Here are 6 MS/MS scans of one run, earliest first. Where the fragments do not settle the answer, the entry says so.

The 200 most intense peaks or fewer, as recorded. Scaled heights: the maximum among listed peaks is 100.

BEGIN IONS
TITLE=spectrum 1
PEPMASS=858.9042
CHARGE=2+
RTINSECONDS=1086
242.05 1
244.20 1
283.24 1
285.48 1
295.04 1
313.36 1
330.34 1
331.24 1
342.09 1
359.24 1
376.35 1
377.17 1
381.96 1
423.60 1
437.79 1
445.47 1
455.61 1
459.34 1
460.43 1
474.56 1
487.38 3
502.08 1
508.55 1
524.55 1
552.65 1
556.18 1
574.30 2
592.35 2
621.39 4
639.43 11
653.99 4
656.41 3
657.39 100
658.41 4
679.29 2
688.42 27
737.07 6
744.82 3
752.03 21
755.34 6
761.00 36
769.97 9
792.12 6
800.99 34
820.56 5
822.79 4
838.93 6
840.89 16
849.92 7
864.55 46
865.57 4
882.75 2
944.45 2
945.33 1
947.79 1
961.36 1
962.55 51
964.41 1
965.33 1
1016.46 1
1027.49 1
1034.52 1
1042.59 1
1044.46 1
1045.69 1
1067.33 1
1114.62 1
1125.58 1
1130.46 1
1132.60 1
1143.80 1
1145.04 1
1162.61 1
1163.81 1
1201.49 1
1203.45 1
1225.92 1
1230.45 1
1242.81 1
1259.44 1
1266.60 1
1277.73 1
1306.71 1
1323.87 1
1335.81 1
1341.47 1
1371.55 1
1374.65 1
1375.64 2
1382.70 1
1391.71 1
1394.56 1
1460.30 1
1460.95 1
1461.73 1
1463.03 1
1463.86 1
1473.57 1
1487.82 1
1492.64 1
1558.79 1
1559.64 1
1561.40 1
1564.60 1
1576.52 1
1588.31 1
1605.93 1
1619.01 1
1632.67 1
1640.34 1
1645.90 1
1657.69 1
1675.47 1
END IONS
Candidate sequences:
  (tmt)-EQST(ph)PPK(tmt)S(ph)PQ (confidence 95%)
Elemental formula: C62[13C]8H117N15[15N]2O28P2; Taxon: Homo sapiens; Measured neutral mass: 1715.794 Da
Peak assignments:
487.38	b2
653.99	b7²⁺
657.39	b4-H3PO4
658.41	b4-H3PO4 iso1
688.42	b8-H3PO4²⁺
737.07	b9-H3PO4²⁺
755.34	b4
849.92	precursor-H2O²⁺
864.55	y6-H3PO4
944.45	y6-H2O
945.33	y6-H2O iso1
962.55	y6

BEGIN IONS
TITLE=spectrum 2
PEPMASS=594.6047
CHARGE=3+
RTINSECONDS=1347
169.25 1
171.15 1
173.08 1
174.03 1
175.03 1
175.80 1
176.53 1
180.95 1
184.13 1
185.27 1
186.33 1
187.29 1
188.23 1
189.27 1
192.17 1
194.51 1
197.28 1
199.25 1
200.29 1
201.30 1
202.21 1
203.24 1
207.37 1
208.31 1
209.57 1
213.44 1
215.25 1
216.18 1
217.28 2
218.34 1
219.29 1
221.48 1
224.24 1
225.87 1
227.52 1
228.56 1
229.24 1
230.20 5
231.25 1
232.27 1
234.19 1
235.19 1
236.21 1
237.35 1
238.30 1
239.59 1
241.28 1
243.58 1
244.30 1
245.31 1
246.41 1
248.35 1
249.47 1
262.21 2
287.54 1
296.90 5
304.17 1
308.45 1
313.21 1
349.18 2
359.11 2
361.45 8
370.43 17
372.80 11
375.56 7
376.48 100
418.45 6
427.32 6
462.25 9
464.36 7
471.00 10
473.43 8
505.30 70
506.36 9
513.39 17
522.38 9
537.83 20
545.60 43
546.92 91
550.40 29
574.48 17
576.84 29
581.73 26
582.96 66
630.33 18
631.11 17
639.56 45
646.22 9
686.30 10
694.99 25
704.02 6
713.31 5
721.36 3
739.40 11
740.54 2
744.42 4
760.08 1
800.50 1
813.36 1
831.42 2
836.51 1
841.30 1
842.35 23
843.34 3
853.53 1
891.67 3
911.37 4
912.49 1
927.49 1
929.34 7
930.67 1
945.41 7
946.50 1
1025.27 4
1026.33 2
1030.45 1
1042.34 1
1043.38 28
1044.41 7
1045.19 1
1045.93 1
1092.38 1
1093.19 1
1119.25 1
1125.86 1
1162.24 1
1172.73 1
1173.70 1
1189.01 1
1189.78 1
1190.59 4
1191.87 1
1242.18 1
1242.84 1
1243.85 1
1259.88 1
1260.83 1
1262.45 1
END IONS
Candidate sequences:
  (tmt)-SNS(ph)DESNFSEK(tmt) (confidence 60%)
  (tmt)-S(ph)NSDESNFSEK(tmt) (confidence 40%)
The site of the modification is ambiguous.
Taxon: Homo sapiens; Measured neutral mass: 1780.792 Da
Peak assignments (top candidate):
296.90	y3²⁺
370.43	y4²⁺
372.80	b5-H3PO4²⁺
376.48	y1
418.45	y5-H2O²⁺
427.32	y5²⁺
471.00	y6²⁺
473.43	b7-H3PO4²⁺
505.30	y2
506.36	y2 iso1
513.39	b7-H2O²⁺
522.38	b7²⁺
546.92	b8-H3PO4²⁺
630.33	b9-H2O²⁺
639.56	b9²⁺
694.99	b10-H2O²⁺
704.02	b10²⁺
713.31	b4
721.36	y4-H2O
739.40	y4
740.54	y4 iso1
744.42	b5-H3PO4
842.35	b5
843.34	b5 iso1
911.37	b6-H2O
912.49	b6-H2O iso1
929.34	b6
945.41	b7-H3PO4
946.50	b7-H3PO4 iso1
1043.38	b7
1044.41	b7 iso1
1190.59	b8

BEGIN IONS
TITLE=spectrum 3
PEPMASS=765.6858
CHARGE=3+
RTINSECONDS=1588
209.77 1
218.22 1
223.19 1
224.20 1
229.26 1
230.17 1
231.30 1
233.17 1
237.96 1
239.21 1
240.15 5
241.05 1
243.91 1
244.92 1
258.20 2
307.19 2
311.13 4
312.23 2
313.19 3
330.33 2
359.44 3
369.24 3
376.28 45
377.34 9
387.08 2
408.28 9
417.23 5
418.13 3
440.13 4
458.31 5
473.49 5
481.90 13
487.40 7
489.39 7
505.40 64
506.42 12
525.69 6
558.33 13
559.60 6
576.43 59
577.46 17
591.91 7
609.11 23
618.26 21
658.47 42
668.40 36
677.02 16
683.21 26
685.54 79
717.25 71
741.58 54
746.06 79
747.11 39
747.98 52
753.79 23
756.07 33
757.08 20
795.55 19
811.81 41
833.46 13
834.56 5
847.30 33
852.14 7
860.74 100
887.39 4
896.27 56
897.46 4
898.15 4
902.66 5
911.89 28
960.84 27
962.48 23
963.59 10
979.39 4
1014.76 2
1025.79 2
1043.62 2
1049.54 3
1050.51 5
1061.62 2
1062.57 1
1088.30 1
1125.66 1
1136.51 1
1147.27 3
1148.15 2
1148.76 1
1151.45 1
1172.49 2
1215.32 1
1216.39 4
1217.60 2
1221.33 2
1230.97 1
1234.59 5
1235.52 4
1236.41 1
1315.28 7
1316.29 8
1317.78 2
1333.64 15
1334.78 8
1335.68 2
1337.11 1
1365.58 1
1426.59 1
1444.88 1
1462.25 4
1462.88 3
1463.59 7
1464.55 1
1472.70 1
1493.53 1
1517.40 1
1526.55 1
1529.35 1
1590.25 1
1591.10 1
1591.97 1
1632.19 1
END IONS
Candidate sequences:
  (tmt)-EDS(ph)AYGSQSVEQEAEK(tmt) (confidence 50%)
  (tmt)-EDSAYGS(ph)QSVEQEAEK(tmt) (confidence 45%)
The site of the modification is ambiguous.
Taxon: Homo sapiens; Measured neutral mass: 2294.036 Da
Peak assignments (top candidate):
376.28	y1
377.34	y1 iso1
417.23	y5²⁺
481.90	y6²⁺
487.40	y2-H2O
505.40	y2
506.42	y2 iso1
558.33	y3-H2O
576.43	y3
577.46	y3 iso1
609.11	b9-H2O²⁺
658.47	b10-H2O²⁺
683.21	b11-H3PO4²⁺
811.81	b13-H3PO4²⁺
833.46	y5
847.30	b14-H3PO4²⁺ or a5
860.74	b13²⁺
896.27	b14²⁺
911.89	y14²⁺ or b15-H3PO4²⁺
960.84	b15²⁺ or y15-NH3²⁺
962.48	y6
963.59	y6 iso1
1049.54	b8-H3PO4
1136.51	b9-H3PO4
1234.59	b9
1333.64	b10
1334.78	b10 iso1

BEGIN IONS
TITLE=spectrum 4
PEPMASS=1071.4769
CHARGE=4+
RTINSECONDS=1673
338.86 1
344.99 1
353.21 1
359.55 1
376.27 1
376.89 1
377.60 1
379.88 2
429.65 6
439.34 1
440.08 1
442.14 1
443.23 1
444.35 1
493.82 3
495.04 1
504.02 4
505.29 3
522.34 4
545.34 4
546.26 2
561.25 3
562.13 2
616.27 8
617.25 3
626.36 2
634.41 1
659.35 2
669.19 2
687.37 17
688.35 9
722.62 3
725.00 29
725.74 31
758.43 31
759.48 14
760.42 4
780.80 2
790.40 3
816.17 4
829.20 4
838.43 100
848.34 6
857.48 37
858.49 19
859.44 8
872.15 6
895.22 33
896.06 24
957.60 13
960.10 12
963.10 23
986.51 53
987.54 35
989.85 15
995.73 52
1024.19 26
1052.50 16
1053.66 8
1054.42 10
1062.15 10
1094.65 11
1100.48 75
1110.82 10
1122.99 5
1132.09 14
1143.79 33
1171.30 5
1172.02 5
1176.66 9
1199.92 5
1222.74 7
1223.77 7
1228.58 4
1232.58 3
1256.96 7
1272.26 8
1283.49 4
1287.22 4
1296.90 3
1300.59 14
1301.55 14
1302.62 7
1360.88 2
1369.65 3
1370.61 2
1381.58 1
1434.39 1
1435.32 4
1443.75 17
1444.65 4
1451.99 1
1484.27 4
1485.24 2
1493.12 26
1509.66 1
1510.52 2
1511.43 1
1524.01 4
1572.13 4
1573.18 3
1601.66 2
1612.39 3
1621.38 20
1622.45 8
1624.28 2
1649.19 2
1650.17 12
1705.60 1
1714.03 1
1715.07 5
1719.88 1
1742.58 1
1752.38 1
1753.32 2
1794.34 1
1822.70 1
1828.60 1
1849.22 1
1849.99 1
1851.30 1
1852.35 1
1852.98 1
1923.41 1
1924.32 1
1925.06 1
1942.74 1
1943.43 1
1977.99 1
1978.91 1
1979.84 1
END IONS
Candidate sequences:
  (tmt)-EGEAAAVEGPC(cam)PSQESLS(ph)QEENPEPTEDERSEEK(tmt) (confidence 55%)
  (tmt)-EGEAAAVEGPC(cam)PSQES(ph)LSQEENPEPTEDERSEEK(tmt) (confidence 30%)
  (tmt)-EGEAAAVEGPC(cam)PS(ph)QESLSQEENPEPTEDERSEEK(tmt) (confidence 5%)
The site of the modification is ambiguous.
Taxon: Homo sapiens; Measured neutral mass: 4281.878 Da
Peak assignments (top candidate):
504.02	y6²⁺
505.29	y2
545.34	b3
546.26	b3 iso1
561.25	y7²⁺
616.27	b4
617.25	b4 iso1
687.37	b5
688.35	b5 iso1
725.00	y10²⁺
758.43	b6
759.48	b6 iso1
857.48	b7
858.49	b7 iso1
895.22	y13²⁺
986.51	b8
987.54	b8 iso1
1024.19	y15²⁺
1122.99	y17-H3PO4²⁺
1222.74	y19-H3PO4²⁺
1232.58	y8-H2O
1287.22	y20-H3PO4²⁺
1300.59	b11
1301.55	b11 iso1
1443.75	y22²⁺
1649.19	y26²⁺

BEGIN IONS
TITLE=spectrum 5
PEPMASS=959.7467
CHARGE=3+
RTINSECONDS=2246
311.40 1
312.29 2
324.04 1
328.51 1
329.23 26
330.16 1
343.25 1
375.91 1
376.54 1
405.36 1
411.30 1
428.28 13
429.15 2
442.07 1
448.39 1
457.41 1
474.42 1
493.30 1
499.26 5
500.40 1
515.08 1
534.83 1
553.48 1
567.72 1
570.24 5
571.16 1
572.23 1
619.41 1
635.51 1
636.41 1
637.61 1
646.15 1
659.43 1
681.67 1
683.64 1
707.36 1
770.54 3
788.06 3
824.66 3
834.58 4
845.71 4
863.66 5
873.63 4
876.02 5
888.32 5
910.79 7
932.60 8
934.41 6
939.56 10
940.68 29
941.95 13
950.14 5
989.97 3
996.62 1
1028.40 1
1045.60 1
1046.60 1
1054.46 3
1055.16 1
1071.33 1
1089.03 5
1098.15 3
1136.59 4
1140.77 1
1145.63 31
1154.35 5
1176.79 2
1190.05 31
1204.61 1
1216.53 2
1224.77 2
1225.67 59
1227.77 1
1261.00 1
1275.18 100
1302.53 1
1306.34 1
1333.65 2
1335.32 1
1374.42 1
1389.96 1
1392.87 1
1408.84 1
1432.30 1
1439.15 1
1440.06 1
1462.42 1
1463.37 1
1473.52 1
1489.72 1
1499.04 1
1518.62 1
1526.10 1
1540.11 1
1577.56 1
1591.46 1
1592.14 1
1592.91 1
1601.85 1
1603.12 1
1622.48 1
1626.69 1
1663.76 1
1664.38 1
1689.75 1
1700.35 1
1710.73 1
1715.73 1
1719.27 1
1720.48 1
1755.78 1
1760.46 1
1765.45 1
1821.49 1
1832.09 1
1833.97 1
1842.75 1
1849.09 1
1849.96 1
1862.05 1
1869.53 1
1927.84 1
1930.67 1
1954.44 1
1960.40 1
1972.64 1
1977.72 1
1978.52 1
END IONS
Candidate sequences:
  (tmt)-IMEETS(ph)GM(ox)EEEEEEESIAAVPGR (confidence 65%)
  (tmt)-IMEET(ph)SGM(ox)EEEEEEESIAAVPGR (confidence 25%)
  (tmt)-IM(ox)EET(ph)SGMEEEEEEESIAAVPGR (confidence 5%)
The site of the modification is ambiguous.
Taxon: Homo sapiens; Measured neutral mass: 2876.218 Da
Peak assignments (top candidate):
329.23	y3
428.28	y4
429.15	y4 iso1
499.26	y5
500.40	y5 iso1
770.54	y8
910.79	y16²⁺
939.56	y17²⁺
940.68	b14-H3PO4²⁺
989.97	b14²⁺
1054.46	b15²⁺
1098.15	b16²⁺
1145.63	b17-H2O²⁺
1154.35	b17²⁺
1176.79	b19-H3PO4²⁺
1190.05	b18²⁺
1216.53	b19-H2O²⁺
1225.67	b19²⁺
1275.18	b20²⁺

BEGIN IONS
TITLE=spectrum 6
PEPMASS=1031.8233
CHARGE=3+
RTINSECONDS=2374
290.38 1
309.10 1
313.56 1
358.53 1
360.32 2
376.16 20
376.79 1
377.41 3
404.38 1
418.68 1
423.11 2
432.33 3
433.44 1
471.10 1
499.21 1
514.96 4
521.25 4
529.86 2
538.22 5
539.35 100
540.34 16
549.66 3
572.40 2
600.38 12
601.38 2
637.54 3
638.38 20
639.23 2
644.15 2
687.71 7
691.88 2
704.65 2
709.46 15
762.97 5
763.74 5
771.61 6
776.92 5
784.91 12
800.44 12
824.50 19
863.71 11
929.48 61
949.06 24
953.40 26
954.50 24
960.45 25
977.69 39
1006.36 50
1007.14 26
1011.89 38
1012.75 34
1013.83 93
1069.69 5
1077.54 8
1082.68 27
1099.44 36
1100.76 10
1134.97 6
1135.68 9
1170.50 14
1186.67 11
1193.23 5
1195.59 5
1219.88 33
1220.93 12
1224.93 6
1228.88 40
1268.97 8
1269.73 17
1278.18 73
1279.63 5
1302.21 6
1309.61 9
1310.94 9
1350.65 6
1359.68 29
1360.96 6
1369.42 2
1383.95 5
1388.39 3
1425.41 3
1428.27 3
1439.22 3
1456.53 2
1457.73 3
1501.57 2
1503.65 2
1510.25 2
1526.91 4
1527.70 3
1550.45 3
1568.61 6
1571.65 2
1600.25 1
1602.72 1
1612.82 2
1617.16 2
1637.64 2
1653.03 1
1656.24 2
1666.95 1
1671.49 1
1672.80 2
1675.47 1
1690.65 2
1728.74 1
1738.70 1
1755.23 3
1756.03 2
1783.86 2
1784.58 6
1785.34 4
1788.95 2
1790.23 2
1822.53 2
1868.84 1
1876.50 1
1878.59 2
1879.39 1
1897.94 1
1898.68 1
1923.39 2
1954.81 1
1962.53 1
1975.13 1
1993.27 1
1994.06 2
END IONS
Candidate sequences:
  (tmt)-DSPASLEVASS(ph)QSSENLEEDAVYK(tmt) (confidence 75%)
  (tmt)-DSPASLEVASSQS(ph)SENLEEDAVYK(tmt) (confidence 15%)
The site of the modification is ambiguous.
Taxon: Homo sapiens; Measured neutral mass: 3092.448 Da
Peak assignments (top candidate):
376.16	y1
432.33	b2
521.25	y2-H2O
539.35	y2
540.34	y2 iso1
600.38	b4
601.38	b4 iso1
638.38	y3
639.23	y3 iso1
709.46	y4
784.91	b13²⁺
800.44	b6
824.50	y5
929.48	b7
949.06	y15-H3PO4²⁺
953.40	y6
1006.36	b17²⁺
1082.68	y7
1099.44	b9
1135.68	b19²⁺
1186.67	b10
1193.23	b20²⁺
1219.88	b21-H2O²⁺
1228.88	b21²⁺
1268.97	b22-H2O²⁺
1278.18	b22²⁺
1309.61	y9
1310.94	b23-H3PO4²⁺
1350.65	b23-H2O²⁺
1359.68	b23²⁺
1568.61	b13
1612.82	y12

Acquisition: Source species: Homo sapiens. RIPA lysis, FASP trypsin/LysC digestion, TMT10-plex labelling, TiO2 and Fe-NTA phosphopeptide enrichment, basic pH RP fractionation into 18 super-fractions, nanoLC C18, Orbitrap Fusion Lumos SPS-MS3. Sample details: strain: ALL-5 primary acute lymphoblastic leukemia cells; material: cells (G1 phase, elutriated); health: acute lymphoblastic leukemia; medium: Iscove's Modified Dulbecco's Medium with supplements; extract: phosphopeptide enriched (TiO2 and Fe-NTA). Enzyme used for proteolysis: trypsin. MS used: Orbitrap Fusion Lumos. The fragment scans are low resolution (about ±0.5 m/z).